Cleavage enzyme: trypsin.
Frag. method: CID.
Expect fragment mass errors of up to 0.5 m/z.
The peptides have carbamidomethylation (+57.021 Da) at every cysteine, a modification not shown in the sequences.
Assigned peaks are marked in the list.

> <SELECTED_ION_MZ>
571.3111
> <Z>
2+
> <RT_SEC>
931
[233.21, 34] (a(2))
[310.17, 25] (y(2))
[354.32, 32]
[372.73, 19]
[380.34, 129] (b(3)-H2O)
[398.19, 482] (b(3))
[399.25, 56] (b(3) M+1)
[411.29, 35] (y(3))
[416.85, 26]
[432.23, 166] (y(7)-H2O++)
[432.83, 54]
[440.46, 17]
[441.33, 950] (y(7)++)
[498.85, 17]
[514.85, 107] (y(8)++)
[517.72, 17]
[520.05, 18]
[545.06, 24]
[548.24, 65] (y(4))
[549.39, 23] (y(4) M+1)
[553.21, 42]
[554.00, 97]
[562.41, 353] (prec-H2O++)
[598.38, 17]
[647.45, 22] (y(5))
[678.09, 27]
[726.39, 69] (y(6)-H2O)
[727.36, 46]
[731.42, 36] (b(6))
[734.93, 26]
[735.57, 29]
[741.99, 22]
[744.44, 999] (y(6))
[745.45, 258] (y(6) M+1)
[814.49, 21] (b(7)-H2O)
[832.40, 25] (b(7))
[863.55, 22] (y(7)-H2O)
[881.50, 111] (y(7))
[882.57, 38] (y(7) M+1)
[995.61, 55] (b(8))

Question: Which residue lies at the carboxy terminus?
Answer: Lysine (K)

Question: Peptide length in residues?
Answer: Residues: 9.

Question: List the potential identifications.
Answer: LFHPVHTYK
Probability correct: 0.99
Next best: none close

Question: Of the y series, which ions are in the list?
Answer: y2, y3, y4, y5, y6, y7 and y8.

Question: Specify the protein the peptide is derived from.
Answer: Nicotinate phosphoribosyltransferase (nadC, A0A0H3K9A0), residues 394 to 402.

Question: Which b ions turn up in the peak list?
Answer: b3, b6, b7 and b8.

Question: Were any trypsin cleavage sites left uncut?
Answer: No, none.